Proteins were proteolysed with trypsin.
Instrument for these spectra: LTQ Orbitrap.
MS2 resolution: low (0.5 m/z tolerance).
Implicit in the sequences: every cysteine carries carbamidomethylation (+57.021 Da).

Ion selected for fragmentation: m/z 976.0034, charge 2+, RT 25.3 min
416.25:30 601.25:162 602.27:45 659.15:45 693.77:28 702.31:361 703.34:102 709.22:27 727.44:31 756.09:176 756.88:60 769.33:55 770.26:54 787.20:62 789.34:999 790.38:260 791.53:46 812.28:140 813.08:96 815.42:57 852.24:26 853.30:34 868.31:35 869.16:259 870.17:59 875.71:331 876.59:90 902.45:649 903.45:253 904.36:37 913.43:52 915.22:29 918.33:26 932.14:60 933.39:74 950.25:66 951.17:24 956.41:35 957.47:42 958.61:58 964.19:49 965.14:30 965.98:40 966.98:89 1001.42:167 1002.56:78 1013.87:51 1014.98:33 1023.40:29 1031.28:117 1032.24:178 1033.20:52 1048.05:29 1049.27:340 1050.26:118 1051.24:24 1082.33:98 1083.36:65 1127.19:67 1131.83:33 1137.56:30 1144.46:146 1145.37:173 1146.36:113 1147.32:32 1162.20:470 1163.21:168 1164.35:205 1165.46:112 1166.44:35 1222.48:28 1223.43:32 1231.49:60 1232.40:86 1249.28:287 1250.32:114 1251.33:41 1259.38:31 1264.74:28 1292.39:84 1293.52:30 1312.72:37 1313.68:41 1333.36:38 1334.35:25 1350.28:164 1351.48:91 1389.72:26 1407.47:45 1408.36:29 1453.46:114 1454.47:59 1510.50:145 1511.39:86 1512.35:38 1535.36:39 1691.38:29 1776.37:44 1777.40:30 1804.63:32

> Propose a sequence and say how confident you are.
TNLSQDGAYVLPFEQLR
P(correct): 99%

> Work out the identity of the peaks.
659.15 = b6, 769.33 = b8-H2O, 787.20 = b8, 789.34 = y6, 790.38 = y6 M+1, 812.28 = y14²⁺, 868.31 = y15²⁺, 902.45 = y7, 903.45 = y7 M+1, 932.14 = b9-H2O, 950.25 = b9, 951.17 = b9 M+1, 966.98 = p-H2O²⁺, 1001.42 = y8, 1002.56 = y8 M+1, 1031.28 = b10-H2O, 1032.24 = b10-NH3, 1033.20 = b10-NH3 M+1, 1049.27 = b10, 1050.26 = b10 M+1, 1144.46 = b11-H2O, 1145.37 = b11-NH3, 1146.36 = b11-NH3 M+1, 1162.20 = b11, 1163.21 = b11 M+1, 1164.35 = y9, 1165.46 = y9 M+1, 1231.49 = a12, 1259.38 = b12, 1292.39 = y11, 1293.52 = y11 M+1, 1407.47 = y12, 1408.36 = y12 M+1